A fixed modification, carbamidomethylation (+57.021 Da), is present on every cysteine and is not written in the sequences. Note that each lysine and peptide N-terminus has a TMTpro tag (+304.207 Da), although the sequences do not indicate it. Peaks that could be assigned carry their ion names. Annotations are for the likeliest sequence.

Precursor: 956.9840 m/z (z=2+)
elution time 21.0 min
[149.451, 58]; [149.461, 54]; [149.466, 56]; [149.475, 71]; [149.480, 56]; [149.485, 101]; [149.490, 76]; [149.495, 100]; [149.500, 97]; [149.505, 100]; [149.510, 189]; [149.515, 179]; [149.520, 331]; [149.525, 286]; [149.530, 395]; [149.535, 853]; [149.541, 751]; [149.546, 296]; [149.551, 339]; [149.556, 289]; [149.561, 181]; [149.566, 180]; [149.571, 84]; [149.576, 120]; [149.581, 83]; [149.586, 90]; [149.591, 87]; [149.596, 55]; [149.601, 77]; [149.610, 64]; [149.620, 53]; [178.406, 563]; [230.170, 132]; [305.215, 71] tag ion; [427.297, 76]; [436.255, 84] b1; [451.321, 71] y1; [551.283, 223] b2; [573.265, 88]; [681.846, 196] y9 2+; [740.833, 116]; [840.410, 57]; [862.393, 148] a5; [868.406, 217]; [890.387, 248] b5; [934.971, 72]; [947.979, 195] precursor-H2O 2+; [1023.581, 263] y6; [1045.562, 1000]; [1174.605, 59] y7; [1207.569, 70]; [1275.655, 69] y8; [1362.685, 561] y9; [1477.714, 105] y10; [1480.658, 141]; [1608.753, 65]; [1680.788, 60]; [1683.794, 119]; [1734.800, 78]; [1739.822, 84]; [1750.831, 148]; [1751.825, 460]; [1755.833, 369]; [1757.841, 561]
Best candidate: MDSTEPPYSQK plus a sodium ion in place of a proton (+21.982 Da), site not determined
Probability correct: 0.90
Observed mass: 1911.953 Da

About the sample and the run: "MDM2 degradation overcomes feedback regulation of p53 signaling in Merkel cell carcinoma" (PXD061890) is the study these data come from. Source organism: Homo sapiens. Digestion enzyme: trypsin. Mass spectrometer Orbitrap Fusion Lumos, fragmentation HCD.